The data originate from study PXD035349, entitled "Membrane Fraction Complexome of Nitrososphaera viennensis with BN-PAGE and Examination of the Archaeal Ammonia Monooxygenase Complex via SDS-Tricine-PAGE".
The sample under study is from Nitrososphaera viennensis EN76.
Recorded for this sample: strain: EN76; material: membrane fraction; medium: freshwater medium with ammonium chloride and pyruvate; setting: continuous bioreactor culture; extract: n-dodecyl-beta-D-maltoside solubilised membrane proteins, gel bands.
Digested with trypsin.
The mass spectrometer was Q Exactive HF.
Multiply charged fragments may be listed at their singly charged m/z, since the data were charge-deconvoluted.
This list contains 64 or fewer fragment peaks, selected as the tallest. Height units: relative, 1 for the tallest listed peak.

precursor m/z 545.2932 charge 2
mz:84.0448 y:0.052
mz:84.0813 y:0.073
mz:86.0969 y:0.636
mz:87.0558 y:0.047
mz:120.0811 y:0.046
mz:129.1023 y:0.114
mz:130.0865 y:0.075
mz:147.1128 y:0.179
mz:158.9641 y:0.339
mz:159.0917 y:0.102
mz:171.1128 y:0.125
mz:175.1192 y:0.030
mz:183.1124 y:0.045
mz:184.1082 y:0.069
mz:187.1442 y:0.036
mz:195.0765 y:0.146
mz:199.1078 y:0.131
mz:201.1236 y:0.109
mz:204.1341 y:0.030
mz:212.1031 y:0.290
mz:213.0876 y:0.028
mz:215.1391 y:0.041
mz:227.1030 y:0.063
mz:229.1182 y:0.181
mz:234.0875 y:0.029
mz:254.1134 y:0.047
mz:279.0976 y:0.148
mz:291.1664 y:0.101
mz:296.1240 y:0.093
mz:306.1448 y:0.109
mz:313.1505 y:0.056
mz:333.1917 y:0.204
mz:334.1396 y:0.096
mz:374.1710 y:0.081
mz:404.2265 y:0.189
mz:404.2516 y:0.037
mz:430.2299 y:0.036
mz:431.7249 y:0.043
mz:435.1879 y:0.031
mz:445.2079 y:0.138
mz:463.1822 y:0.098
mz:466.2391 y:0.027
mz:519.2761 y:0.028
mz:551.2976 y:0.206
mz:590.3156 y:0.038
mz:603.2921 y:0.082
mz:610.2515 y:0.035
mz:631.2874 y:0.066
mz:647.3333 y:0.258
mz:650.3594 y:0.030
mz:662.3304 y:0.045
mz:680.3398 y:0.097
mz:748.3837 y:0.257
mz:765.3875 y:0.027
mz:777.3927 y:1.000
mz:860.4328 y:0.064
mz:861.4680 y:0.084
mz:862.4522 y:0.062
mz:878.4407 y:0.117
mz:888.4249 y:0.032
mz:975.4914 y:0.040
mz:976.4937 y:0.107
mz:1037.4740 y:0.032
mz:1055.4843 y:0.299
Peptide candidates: {"LDLTGADLSGK": 0.99}
Modified residues: none
Elemental formula: C46H80N12O18
Monoisotopic mass: 1088.5714 Da
Intensity explained: 31%
Bond coverage: 10 of 10
Protein match: Pentapeptide repeat protein (NVIE_002630, A0A060HCK2)
Residues: 59-69
Species: Nitrososphaera viennensis
Observed mass: 1088.572 Da
Labelled peaks:
- 147.1128: y1
- 204.1341: y2
- 291.1664: y3
- 404.2516: y4
- 519.2761: y5
- 590.3156: y6
- 647.3333: y7
- 748.3837: y8
- 861.4680: y9
- 976.4937: y10
- 229.1182: b2
- 129.1023: y1-H2O
- 130.0865: y1-NH3
- 201.1236: a2
- 84.0813: immonium K-NH3
- 86.0969: immonium L/I